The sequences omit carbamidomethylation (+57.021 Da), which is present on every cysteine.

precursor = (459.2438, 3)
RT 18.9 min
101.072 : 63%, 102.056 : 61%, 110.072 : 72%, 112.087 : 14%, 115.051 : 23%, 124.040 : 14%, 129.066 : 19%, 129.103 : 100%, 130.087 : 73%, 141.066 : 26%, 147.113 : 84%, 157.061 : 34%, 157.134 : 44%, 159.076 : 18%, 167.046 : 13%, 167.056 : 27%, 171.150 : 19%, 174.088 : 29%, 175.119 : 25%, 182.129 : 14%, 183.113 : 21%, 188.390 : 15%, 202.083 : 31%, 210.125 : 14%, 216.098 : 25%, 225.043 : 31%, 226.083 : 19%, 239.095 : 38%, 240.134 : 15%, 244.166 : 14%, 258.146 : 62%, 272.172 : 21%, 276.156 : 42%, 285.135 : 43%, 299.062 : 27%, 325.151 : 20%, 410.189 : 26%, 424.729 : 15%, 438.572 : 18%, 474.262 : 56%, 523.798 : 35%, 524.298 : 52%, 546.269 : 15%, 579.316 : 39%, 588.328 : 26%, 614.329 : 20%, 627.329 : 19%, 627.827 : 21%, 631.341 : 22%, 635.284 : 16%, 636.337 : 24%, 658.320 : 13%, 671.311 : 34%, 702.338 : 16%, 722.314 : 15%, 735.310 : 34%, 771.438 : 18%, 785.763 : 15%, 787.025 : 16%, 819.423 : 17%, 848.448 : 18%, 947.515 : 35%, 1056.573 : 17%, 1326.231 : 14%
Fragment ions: 147.11 (y1), 276.16 (y2), 848.45 (y7), 424.73 (y7++), 947.52 (y8), 474.26 (y8++), 523.80 (y9++), 631.34 (y11++), 202.08 (b2), 129.10 (y1-H2O), 130.09 (y1-NH3), 258.15 (y2-H2O), 579.32 (y10-NH3++), 174.09 (a2), 101.07 (imm(Q)), 102.06 (imm(E)), 112.09 (imm(R-NH3))
Rank 1: NSQVVVRTSEEK
P(correct): 0.99
Not ruled out: -
Elemental formula: C56H98N18O22
Share of listed intensity explained: 42%
Source protein: Complement C1q-like protein 4 (LOC115589657, A0A671W0R3)
Residues: 108-119
Species: Sparus aurata
Precursor neutral mass: 1374.710 Da

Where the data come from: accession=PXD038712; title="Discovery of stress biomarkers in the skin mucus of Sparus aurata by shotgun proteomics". Origin (species): Sparus aurata. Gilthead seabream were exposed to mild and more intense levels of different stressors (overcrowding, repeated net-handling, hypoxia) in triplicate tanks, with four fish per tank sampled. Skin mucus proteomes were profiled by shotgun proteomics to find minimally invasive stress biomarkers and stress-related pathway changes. Experimental condition: material: skin mucus; treatment: hypoxia. Proteolysis was carried out with trypsin. These spectra were measured on Q Exactive.